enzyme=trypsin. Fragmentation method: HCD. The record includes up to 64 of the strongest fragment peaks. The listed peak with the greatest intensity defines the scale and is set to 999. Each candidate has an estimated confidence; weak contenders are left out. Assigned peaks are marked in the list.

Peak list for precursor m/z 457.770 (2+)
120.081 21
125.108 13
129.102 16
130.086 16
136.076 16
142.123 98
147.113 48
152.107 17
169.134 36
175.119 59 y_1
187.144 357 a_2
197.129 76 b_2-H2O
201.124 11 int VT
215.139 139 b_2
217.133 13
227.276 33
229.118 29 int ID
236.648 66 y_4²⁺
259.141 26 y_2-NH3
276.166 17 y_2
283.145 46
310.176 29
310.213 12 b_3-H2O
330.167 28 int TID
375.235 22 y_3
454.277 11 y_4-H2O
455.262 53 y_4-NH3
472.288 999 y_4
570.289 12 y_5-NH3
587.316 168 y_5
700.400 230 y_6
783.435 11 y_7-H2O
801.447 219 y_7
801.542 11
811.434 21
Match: ITIDPVTR
Confidence: 99%
Calculated mass: 913.5233 Da | Share of listed intensity explained: 85%